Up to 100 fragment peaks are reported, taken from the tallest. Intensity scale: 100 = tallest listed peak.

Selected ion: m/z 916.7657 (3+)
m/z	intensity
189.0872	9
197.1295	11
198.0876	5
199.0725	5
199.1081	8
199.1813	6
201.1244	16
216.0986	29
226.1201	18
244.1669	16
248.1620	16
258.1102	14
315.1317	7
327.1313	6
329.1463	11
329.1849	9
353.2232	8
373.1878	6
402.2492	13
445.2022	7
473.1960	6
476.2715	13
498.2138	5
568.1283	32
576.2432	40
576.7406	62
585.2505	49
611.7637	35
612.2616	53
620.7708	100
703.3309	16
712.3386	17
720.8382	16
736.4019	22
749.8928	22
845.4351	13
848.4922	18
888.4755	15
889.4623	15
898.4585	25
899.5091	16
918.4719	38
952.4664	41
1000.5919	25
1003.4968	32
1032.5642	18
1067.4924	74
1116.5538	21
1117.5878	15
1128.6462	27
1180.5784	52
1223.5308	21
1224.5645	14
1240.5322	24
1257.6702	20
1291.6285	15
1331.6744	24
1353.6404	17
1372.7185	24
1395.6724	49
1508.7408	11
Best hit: QYSHHSSVQDAISQLDSELM[Oxidation]DITK (fairly high)
Modifications: oxidation on M20; Chemical formula: C115H182N32O44S; Theoretical neutral mass: 2747.2708 Da; Error: +1.6 ppm; Intensity explained: 61%; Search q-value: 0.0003; Source protein: Nuclear pore complex protein Nup155 (Nup155, Q99P88); Location: 1164-1187; Organism: Mus musculus; Stretches of unproven order: Q1-D10, S17-E18, L19-M20, D21-I22, T23-K24
Labelled peaks:
620.7708 → b11++
1067.4924 → y9
576.7406 → b10-NH3++
612.2616 → b11-NH3++
1180.5784 → y10
585.2505 → b10++
1395.6724 → y12
952.4664 → y8
576.2432 → b10-H2O++
611.7637 → b11-H2O++
1003.4968 → y9-CH4SO
216.0986 → internal SQ
1331.6744 → y12-CH4SO
1240.5322 → b11
736.4019 → y6
1223.5308 → b11-NH3
1353.6404 → b12
201.1244 → internal IS
248.1620 → y2
720.8382 → b13++
1291.6285 → y11-NH3
476.2715 → y4
1508.7408 → y13
329.1849 → internal ISQ
315.1317 → internal QDA
198.0876 → internal SQ-H2O
498.2138 → b4-H2O

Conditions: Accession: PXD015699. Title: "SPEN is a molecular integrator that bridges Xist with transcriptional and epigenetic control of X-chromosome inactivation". The sample was obtained from Mus musculus. Sample conditions: material: nuclear extract; extract: GFP-trap immunoprecipitate. The digestion used trypsin. Fragmentation: HCD; instrument: Q Exactive HF-X.